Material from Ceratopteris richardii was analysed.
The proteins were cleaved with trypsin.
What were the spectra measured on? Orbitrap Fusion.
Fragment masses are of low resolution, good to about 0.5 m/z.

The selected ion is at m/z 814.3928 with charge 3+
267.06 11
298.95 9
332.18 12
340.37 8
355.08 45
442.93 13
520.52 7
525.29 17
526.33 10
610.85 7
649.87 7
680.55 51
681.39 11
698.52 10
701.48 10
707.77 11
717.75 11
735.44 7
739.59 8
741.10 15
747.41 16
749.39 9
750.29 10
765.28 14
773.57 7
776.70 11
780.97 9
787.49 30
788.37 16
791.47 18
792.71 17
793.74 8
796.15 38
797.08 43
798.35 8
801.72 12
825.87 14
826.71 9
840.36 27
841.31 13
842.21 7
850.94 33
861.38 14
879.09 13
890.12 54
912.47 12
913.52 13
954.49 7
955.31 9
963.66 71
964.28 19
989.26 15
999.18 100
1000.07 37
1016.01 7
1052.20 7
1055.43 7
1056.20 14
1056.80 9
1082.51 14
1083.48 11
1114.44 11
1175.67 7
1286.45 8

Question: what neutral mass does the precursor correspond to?
(m/z − 1.00728) × 3 = 2440.157 Da.

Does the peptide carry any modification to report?
Yes, it is modified: oxidation on M6.

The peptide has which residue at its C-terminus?
Residue: lysine (K).

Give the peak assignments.
| m/z | ion |
|---|---|
| 525.29 | y5 |
| 840.36 | y8 |
| 680.55 | y13^2+ |
| 825.87 | y15^2+ |
| 861.38 | y16^2+ |
| 890.12 | y17^2+ |
| 963.66 | y18^2+ |
| 999.18 | y19^2+ |
| 1055.43 | y20^2+ |
| 747.41 | y21^3+ |
| 332.18 | b3 |
| 791.47 | b8 |
| 1082.51 | b10 |
| 801.72 | b15^2+ |
| 850.94 | b16^2+ |
| 1056.20 | b20^2+ |
| 735.44 | y14-H2O^2+ |
| 841.31 | y8 iso1 |
| 1083.48 | b10 iso1 |

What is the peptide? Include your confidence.
DSEIAM(ox)GAYQPAHTIVSEPPSPK
Certainty: 99%

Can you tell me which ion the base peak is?
m/z 999.18, ion y19^2+, the last 19 residues (AMGAYQPAHTIVSEPPSPK), charge 2+.

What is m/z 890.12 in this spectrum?
That peak, m/z 890.12, is y17^2+: the last 17 residues (GAYQPAHTIVSEPPSPK), charge 2+.

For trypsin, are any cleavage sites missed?
The peptide contains none.